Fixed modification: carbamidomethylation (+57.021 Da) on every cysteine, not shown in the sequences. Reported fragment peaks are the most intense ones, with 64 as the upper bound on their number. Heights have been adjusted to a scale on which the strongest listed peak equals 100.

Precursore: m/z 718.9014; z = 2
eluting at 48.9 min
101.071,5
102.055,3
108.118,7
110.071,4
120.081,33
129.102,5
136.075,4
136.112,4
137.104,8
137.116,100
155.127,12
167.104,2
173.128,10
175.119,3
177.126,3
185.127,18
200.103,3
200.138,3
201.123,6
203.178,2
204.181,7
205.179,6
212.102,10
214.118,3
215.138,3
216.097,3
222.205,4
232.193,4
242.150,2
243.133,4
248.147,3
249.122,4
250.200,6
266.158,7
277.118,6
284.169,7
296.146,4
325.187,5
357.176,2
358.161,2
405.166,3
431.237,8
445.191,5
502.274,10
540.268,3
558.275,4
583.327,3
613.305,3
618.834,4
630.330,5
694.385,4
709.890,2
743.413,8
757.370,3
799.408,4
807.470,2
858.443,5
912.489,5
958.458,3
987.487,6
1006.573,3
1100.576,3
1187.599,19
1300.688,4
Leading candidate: K[Label:13C(6)15N(2)]ISLEDIQAFEK[Label:13C(6)15N(2)] (confident)
Mods: a heavy SILAC label on K1 and a heavy SILAC label on K12 | Molecular formula: C52[13C]12H105N11[15N]4O21 | Share of listed intensity explained: 60% | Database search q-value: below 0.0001 | Order taken from the database: none
Marked peaks:
m/z 101.07: immonium Q
m/z 102.06: immonium E
m/z 120.08: immonium F
m/z 137.12: y1-H2O
m/z 155.13: y1
m/z 222.21: a2
m/z 250.20: b2
m/z 266.16: y2-H2O
m/z 284.17: y2
m/z 357.18: internal-DIQ
m/z 358.16: internal-LED
m/z 431.24: y3
m/z 445.19: internal-SLED
m/z 502.27: y4
m/z 613.31: y5-NH3
m/z 630.33: y5
m/z 694.39: b6
m/z 709.89: precursor-H2O++
m/z 743.41: y6
m/z 807.47: b7
m/z 858.44: y7
m/z 987.49: y8
m/z 1006.57: b9
m/z 1100.58: y9
m/z 1187.60: y10
m/z 1300.69: y11

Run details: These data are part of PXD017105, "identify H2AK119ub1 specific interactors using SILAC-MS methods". The analysed material came from Homo sapiens. Conditions of this sample: strain: HEK293T; material: nuclear extract pull-down; extract: mononucleosome pull-down, in-gel digest; bait: H2AK119ub1 mononucleosome and unmodified H2A mononucleosome mixed. The peptides come from proteins digested with trypsin. Acquisition: HCD on Q Exactive.